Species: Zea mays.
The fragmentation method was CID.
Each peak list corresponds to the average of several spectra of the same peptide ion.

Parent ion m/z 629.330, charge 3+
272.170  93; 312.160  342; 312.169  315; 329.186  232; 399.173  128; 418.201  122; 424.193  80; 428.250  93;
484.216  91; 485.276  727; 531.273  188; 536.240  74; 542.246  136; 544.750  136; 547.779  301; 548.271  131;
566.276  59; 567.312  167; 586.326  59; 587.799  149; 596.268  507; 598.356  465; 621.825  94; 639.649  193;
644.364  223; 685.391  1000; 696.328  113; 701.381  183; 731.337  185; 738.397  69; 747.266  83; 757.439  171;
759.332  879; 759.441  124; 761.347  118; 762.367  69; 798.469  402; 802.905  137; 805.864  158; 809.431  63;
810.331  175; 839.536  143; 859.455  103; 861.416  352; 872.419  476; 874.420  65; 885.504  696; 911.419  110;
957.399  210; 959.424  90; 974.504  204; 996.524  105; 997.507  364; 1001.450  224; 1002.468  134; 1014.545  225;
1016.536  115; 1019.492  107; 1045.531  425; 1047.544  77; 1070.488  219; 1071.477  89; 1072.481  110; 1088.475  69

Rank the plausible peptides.
SAAHGTAYIESLSLGVGPR [0.99]

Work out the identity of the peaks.
* 685.391 = y7
* 759.332 = b8
* 485.276 = y5
* 885.504 = y9
* 596.268 = b7
* 872.419 = b9
* 598.356 = y6
* 798.469 = y8
* 997.507 = y10-NH3
* 312.169 = y3-NH3
* 329.186 = y3
* 1014.545 = y10
* 1001.450 = b10
* 1070.488 = b11-H2O
* 731.337 = a8
* 544.750 = b11++
* 1002.468 = b10 isotope
* 1072.481 = b11-H2O 2nd isotope
* 996.524 = y10-H2O
* 428.250 = y4
* 272.170 = y2
* 1071.477 = b11-H2O isotope
* 424.193 = b5
* 1088.475 = b11

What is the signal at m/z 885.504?
Peak m/z 885.504 -> y9: the last 9 residues (SLSLGVGPR), charge 1+.

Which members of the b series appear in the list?
b5, b7, b8, b9, b10 and b11.

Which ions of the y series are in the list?
y2, y3, y4, y5, y6, y7, y8, y9 and y10.

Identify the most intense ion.
The ion observed at m/z 685.391 is y7. It represents the last 7 residues (SLGVGPR), charge 1+.